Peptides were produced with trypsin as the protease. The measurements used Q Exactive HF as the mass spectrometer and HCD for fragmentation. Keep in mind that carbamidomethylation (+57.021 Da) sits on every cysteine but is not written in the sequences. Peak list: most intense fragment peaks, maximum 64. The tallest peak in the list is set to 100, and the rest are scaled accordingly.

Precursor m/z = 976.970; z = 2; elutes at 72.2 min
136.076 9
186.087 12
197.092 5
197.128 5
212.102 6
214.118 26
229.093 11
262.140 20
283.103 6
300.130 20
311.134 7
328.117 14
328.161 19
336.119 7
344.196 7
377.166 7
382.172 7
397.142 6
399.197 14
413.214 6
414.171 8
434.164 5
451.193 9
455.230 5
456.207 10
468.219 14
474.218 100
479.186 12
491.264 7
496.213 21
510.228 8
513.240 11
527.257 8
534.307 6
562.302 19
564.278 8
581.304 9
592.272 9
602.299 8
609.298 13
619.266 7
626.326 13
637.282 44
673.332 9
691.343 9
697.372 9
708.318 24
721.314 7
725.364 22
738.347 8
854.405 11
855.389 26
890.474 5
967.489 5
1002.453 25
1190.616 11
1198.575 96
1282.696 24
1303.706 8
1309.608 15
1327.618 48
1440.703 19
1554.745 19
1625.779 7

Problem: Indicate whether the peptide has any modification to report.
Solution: No modifications to list.

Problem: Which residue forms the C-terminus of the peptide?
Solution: K, that is, lysine.

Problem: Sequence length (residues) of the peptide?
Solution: It has 17 residues.

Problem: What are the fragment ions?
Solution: y4 474.218, y10 1198.575, y11 1327.618, y5 637.282, b2 214.118, y7 855.389, y8 1002.453, y6 708.318, PVFFAY internal 725.364, b5-NH3 496.213, NNA internal 300.130, y2 262.140, PVFFA internal 562.302, y13 1554.745, b3 328.161, y12 1440.703, y11-H2O 1309.608, b4 399.197, b6 626.326, b6-NH3 609.298, NA internal 186.087, b5 513.240, NN internal 229.093, y4-H2O 456.207, immonium Y 136.076, b7-NH3 738.347, NNAN internal 414.171, b3-NH3 311.134, PVF internal 344.196, b4-NH3 382.172, y3 377.166, y14 1625.779, PVFF internal 491.264, y5-H2O 619.266, NANI internal 413.214, b2-NH3 197.092, PV internal 197.128

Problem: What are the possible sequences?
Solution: VNNANIEPVFFAYPDDK
Match probability: 99%

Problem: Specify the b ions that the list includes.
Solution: b2, b3, b4, b5 and b6.

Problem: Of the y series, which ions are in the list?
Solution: y2, y3, y4, y5, y6, y7, y8, y10, y11, y12, y13 and y14.

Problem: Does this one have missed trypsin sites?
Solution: No site was missed.